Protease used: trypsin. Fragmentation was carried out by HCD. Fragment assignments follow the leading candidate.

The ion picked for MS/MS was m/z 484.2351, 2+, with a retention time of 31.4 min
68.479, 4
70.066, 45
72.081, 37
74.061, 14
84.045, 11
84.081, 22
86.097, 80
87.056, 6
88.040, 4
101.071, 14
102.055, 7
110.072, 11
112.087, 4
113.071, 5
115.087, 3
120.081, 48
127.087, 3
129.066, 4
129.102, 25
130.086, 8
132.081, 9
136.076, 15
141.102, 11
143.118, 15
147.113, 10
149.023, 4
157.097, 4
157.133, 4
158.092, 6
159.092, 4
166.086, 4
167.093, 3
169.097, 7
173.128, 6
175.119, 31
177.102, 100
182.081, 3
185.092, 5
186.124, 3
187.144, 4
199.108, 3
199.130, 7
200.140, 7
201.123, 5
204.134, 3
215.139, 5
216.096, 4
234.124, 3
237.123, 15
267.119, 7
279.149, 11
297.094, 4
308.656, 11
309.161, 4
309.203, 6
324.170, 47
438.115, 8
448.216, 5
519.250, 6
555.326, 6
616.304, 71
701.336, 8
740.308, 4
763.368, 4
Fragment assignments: y1 +R = 175.12, y4 +SAD = 448.22, y5 +A = 519.25, y6 +P = 616.30, y6++ = 308.66, y7 +F = 763.37, y1-NH3 = 158.09, y4-NH3++ = 216.10, a1 = 177.10, a2 = 324.17, internal PA-CO = 141.10, internal PA = 169.10, immonium P = 70.07, immonium D = 88.04, immonium R-NH3 = 112.09, immonium F = 120.08
Candidate: (+57.02)-FFPASADR (prob. 0.85)
Formula: C44H62N12O13
Monoisotopic mass: 966.4559 Da
Precursor error: -0.3 ppm
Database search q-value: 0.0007
Residues whose order the peaks leave open: S5-D7